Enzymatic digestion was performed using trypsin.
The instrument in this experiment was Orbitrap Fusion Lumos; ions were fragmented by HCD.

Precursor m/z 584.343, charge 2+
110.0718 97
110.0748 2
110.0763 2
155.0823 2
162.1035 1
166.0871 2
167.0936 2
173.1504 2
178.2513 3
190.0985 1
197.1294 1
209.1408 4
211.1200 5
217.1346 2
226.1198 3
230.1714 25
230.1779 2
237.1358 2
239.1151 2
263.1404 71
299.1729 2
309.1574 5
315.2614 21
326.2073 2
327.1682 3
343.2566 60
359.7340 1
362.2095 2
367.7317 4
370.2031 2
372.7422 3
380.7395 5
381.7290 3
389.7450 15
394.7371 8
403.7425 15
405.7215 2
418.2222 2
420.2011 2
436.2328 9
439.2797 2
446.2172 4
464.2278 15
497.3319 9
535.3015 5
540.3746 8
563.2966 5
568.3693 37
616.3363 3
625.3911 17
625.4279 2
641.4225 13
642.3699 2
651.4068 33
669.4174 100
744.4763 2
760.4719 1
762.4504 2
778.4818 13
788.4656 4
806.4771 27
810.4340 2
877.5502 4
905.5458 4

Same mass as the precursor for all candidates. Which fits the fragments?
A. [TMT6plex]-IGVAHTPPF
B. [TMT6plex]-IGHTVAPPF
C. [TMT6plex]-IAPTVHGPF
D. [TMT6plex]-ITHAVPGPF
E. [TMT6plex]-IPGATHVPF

E, namely [TMT6plex]-IPGATHVPF. b and y ions matched in the spectrum: 4 for A, 4 for B, 4 for C, 4 for D and 10 for E.

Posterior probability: 0.99
Identified fragments:
110.07	imm(H)
155.08	internal PG
166.09	y1
197.13	internal VP
209.14	internal HV-28
211.12	internal TH-28
226.12	internal PGA
230.17	intact tag
237.14	internal HV
239.12	internal TH
263.14	y2
315.26	a1
327.17	internal PGAT
343.26	b1
362.21	y3
394.74	b6-18^2
403.74	b6^2
464.23	internal PGATH
497.33	b3
540.37	a4
563.30	internal PGATHV
568.37	b4
641.42	a5
651.41	b5-18
669.42	b5
778.48	a6
788.47	b6-18
806.48	b6
877.55	a7
905.55	b7